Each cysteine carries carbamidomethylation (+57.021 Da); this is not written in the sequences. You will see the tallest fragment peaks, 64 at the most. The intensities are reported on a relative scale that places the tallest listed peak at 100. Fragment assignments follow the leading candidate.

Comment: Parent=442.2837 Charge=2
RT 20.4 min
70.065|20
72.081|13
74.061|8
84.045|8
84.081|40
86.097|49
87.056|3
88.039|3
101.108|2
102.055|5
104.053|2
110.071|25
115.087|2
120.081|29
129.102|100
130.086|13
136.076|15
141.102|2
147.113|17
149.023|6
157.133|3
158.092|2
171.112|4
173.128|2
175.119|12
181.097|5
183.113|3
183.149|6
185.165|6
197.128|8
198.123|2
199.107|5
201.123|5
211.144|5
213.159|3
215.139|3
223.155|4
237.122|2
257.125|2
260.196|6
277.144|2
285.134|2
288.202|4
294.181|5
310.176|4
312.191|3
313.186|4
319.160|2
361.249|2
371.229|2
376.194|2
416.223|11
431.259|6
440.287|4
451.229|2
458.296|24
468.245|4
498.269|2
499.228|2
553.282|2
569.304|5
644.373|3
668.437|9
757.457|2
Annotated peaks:
* 147.113 = y1
* 260.196 = y2
* 361.249 = y3
* 458.296 = y4
* 668.437 = y6
* 313.186 = b3
* 129.102 = y1-H2O
* 130.086 = y1-NH3
* 440.287 = y4-H2O
* 198.123 = b2-H2O
* 199.107 = b2-NH3
* 294.181 = int LPT-H2O
* 312.191 = int LPT
* 70.065 = immonium P
* 74.061 = immonium T
* 84.081 = immonium K-NH3
* 86.097 = immonium L/I
* 101.108 = immonium K
Suggested sequence: SKPLPTLK
Confidence in the match: 99%
Other contenders: nothing close
Monoisotopic mass: 882.5539 Da | Error: -1.1 ppm | Share of listed intensity explained: 56% | Order not fixed by the main ion series: S1-K2

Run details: Taxonomy: Schistosoma mansoni. Sample conditions: material: male head; time: adult, 45 days after mouse infection; sex: male. Peptides were generated by digestion with trypsin.